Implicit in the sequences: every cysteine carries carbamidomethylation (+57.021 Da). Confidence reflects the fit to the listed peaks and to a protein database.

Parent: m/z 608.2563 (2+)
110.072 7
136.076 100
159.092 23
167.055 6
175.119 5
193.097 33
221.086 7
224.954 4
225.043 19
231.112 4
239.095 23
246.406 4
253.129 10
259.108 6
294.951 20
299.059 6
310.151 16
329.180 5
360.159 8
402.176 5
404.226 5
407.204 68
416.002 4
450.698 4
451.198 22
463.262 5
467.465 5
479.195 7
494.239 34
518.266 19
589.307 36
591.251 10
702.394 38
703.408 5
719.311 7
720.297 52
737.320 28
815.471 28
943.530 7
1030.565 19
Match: (pyro)-QFGYQDSPGPH - very high, 99%
PTMs: cyclisation to pyroglutamate on the N-terminus
Formula: C55H70N14O18
Precursor mass error: -1.0 ppm
Intensity explained: 54%
Bonds covered: 7 of 10
Species: Homo sapiens
Measured neutral mass: 1214.498 Da
Residues the ladder does not order: Q1-F2, Q5-D6, P10-H11
Ion assignments: 136.076 is immonium Y, 407.204 is y4, 720.297 is y7-17, 494.239 is y5, 737.320 is y7, 451.198 is a4, 310.151 is y3, 591.251 is y6-18, 253.129 is y2, 360.159 is y7-18^2+, 719.311 is y7-18, 110.072 is immonium H, 479.195 is b4, 259.108 is b2, 450.698 is y8^2+, 231.112 is a2

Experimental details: The material is from Homo sapiens. Fragmented using HCD.